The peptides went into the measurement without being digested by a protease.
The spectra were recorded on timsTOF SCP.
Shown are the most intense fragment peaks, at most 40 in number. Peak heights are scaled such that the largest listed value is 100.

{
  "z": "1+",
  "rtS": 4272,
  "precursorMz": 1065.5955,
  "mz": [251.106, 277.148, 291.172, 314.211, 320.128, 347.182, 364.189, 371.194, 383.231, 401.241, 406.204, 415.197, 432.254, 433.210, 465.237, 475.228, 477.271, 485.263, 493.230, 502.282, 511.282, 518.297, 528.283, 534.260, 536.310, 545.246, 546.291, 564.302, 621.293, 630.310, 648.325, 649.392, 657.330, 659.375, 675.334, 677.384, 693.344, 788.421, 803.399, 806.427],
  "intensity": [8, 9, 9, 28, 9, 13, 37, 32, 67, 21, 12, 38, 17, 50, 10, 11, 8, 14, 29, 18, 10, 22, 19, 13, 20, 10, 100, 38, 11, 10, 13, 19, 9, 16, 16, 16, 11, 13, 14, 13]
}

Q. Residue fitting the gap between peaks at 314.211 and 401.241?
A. The spacing comes out at 87.030. That corresponds to serine (S), residue mass 87.032.

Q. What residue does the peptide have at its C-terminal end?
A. L/I, that is, leucine or isoleucine.

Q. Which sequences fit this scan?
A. SLISYLEQI
Match probability: 0.99

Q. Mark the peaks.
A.
251.106,internal SY
314.211,b3
364.189,internal ISY
371.194,y3-H2O
383.231,b4-H2O
401.241,b4
477.271,internal LISY
485.263,y4-NH3
493.230,internal SYLE
502.282,y4
534.260,internal YLEQ
536.310,a5
546.291,b5-H2O
564.302,b5
648.325,y5-NH3
649.392,a6
659.375,b6-H2O
677.384,b6
788.421,b7-H2O
806.427,b7

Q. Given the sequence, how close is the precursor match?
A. A theoretical m/z of 1065.5827 puts the error at +12.1 ppm.

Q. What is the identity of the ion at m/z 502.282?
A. The ion observed at m/z 502.282 is y4. It represents the last 4 residues (LEQI), charge 1+.